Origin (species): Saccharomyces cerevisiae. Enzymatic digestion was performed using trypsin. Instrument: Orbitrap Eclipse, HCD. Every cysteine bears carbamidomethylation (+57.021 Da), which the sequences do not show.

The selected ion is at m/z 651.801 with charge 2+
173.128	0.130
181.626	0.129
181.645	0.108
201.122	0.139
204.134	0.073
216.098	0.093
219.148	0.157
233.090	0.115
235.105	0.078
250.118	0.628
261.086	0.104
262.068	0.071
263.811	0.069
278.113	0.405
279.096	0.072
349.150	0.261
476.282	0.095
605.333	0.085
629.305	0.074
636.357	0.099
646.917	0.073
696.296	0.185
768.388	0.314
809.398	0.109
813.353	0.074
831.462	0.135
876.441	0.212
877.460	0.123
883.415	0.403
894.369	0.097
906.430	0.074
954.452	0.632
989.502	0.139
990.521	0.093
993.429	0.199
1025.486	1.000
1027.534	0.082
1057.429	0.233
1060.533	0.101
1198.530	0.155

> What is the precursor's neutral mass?
1301.587 Da, obtained as 2 × (m/z − 1.00728).

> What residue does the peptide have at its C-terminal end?
R (arginine).

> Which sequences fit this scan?
1) NYAADYELSTR | 0.99

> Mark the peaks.
y9 = 1025.486, y8 = 954.452, a2 = 250.118, b2 = 278.113, y7 = 883.415, y6 = 768.388, b3 = 349.150, internal-LS = 201.122, internal-LS-CO = 173.128, b2-NH3 = 261.086, y4 = 476.282, internal-DY = 279.096

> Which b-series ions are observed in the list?
b2 and b3.

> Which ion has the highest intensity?
m/z 1025.486 is y9: the last 9 residues (AADYELSTR), charge 1+.

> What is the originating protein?
Inclusion body clearance protein IML2 (IML2, P47031), residues 704 to 714.

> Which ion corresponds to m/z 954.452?
At m/z 954.452 the ion is y8, which denotes the last 8 residues (ADYELSTR), charge 1+.